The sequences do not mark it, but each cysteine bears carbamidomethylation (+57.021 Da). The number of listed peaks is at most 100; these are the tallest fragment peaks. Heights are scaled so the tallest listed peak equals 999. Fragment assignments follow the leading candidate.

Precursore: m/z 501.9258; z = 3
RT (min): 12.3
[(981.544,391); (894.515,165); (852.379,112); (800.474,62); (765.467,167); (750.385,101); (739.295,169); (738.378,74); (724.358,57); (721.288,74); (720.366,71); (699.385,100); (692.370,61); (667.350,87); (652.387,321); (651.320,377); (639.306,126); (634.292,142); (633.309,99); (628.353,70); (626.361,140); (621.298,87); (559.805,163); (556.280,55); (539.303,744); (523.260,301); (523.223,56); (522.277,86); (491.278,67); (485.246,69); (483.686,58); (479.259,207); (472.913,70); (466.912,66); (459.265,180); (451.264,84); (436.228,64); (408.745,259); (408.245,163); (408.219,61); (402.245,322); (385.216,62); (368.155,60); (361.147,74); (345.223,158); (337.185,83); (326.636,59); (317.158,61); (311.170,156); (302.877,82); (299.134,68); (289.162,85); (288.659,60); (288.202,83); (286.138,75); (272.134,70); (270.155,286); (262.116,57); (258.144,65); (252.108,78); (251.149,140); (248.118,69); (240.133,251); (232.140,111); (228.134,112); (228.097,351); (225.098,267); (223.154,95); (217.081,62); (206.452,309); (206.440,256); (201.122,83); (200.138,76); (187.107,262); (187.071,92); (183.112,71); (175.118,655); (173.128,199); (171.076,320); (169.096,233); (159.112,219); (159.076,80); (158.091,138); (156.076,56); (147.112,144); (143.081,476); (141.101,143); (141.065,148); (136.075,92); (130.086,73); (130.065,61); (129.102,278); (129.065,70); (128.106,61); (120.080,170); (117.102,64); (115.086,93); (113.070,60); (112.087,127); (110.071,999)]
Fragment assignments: 175.12 y1 +R, 288.20 y2 +L, 402.25 y3 +N, 539.30 y4 +H, 270.16 y4++, 652.39 y5 +I, 765.47 y6 +L, 894.52 y7 +E, 981.54 y8 +S, 491.28 y8++, 559.81 y9++ +H, 667.35 y12++ +GAS, 171.08 b2 +[Delta:H(2)C(2)]-SG, 228.10 b3 +G, 299.13 b4 +A, 523.22 b6 +SH, 262.12 b6++, 739.30 b8 +SE, 852.38 b9 +L, 158.09 y1-NH3, 385.22 y3-NH3, 522.28 y4-NH3, 368.16 b5-H2O, 721.29 b8-H2O, 361.15 b8-H2O++, 143.08 a2, 129.07 internal-GA, 141.07 internal-AS-H2O, 159.08 internal-AS, 200.14 internal-NL-CO, 217.08 internal-SE, 223.15 internal-IH-CO, 225.10 internal-SH, 228.13 internal-NL, 251.15 internal-IH, 252.11 internal-HN, 110.07 imm(H), 112.09 imm(R-NH3)
Proposed peptide: [Delta:H(2)C(2)]-SGGASHSELIHNLR (probable)
Modifications: an acetaldehyde adduct on the N-terminus; Backbone bonds with an ion: 12 of 13; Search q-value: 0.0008; Taxon: Mus musculus; Precursor neutral mass: 1502.756 Da

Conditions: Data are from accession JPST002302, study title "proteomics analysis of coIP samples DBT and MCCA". organism=Mus musculus. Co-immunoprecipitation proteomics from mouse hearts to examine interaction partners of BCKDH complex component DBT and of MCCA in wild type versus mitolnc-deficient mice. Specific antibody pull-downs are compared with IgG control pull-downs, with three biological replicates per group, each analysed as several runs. Sample conditions: genotype: wild type; treatment: anti-DBT antibody pull-down. The digesting enzyme was trypsin. Data were collected with HCD fragmentation on Q Exactive.